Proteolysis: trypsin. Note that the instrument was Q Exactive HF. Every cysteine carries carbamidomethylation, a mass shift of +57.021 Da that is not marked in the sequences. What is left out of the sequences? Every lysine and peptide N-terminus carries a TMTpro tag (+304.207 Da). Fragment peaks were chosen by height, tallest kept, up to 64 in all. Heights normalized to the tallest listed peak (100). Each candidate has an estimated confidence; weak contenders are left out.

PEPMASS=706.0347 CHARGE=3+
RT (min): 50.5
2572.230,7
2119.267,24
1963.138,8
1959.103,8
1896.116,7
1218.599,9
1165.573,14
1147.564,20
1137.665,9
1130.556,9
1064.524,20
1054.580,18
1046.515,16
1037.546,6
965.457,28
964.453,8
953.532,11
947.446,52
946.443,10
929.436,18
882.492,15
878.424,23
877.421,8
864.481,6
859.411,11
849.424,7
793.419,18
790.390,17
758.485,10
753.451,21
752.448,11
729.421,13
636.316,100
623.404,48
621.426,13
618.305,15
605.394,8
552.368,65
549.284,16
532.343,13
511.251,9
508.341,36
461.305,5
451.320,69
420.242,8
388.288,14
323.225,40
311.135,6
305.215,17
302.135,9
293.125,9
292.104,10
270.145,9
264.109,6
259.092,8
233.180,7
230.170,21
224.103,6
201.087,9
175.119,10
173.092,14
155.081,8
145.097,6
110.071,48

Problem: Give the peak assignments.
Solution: {"y(1) +K": 451.320, "y(2) +T": 552.368, "y(3) +A": 623.404, "y(4) +E": 752.448, "b(1) +D": 420.242, "b(2) +E": 549.284, "b(3) +S": 636.316, "b(5) +PG": 790.390, "b(6) +S": 877.421, "b(7) +S": 964.453, "y(3)-H2O": 605.394, "b(3)-H2O": 618.305, "b(6)-H2O": 859.411, "b(7)-H2O": 946.443, "a(6)": 849.424, "int TAE": 302.135, "whole tag": 305.215}

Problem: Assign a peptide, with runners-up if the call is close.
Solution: {"DESPGSSVTAEEATK": "almost certain, 99%"}

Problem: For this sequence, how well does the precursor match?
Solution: Using the theoretical m/z of 706.0349, one obtains an error of -0.3 ppm.

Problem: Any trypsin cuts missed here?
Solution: Count: 0.

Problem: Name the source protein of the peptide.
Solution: X-ray repair cross complementing 5 (Xrcc5, A0ABK0LB79), residues 834 to 848; number of other genes with the same peptide: 1.